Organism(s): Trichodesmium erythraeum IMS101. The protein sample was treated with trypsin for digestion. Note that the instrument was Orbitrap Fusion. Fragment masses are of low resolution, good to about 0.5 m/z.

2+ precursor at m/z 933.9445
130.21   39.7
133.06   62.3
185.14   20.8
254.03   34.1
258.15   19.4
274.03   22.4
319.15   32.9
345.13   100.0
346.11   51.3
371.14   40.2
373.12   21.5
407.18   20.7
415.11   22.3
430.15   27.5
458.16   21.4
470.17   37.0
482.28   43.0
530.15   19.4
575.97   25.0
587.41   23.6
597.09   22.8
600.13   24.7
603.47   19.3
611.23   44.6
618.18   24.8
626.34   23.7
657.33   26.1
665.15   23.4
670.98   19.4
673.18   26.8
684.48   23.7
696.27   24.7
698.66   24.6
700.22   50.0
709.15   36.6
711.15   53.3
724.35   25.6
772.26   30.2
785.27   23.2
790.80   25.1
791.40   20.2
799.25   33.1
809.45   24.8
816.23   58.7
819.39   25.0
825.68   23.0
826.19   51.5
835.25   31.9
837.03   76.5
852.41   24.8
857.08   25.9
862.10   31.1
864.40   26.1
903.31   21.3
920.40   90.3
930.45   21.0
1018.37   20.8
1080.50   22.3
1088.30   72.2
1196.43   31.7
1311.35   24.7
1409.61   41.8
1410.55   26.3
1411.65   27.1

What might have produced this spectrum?
SPC(cam)IVDDDIQLEYTAK (confidence 0.99)

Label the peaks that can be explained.
185.14 is b2; 319.15 is y3; 345.13 is b3; 430.15 is a4; 458.16 is b4; 482.28 is y4; 611.23 is y5; 696.27 is y12-18^2; 724.35 is y6; 852.41 is y7; 1080.50 is y9; 1409.61 is y12; 1410.55 is y12 isotope